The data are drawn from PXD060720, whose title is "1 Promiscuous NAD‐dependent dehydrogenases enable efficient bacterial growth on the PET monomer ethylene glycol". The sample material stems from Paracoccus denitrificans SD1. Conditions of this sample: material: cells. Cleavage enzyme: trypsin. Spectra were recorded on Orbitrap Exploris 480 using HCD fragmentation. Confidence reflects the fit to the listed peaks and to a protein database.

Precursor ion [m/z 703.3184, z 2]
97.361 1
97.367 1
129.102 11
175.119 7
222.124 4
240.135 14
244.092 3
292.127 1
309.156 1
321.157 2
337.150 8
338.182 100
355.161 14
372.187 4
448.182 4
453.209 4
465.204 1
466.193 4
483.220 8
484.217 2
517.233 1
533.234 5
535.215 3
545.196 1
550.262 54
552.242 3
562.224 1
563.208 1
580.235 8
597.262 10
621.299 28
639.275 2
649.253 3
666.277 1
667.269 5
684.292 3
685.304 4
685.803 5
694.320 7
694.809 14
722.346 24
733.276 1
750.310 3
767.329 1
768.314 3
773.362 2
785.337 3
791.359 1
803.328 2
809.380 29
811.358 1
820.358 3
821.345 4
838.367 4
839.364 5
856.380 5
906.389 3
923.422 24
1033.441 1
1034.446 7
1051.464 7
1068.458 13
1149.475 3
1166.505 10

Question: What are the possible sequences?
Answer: [Gln->pyro-Glu]-QKDQNSTAPDYR [0.99]

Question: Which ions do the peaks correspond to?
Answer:
y1 175.119
b2-H2O 222.124
b2 240.135
internal DQ 244.092
y2-NH3 321.157
b3-H2O 337.150
y2 338.182
b3 355.161
internal KDQ 372.187
y3 453.209
b4-H2O 465.204
b4-NH3 466.193
b4 483.220
y9-H2O 2+ 517.233
y4-NH3 533.234
y4 550.262
b5-NH3 580.235
b5 597.262
y5 621.299
b6-H2O 666.277
b6-NH3 667.269
b6 684.292
precursor-H2O 2+ 694.320
precursor-NH3 2+ 694.809
y6 722.346
b7-H2O 767.329
b7-NH3 768.314
b7 785.337
y7 809.380
b8-H2O 838.367
b8 856.380
y8-NH3 906.389
y8 923.422
y9-NH3 1034.446
b10 1068.458
y10-NH3 1149.475
y10 1166.505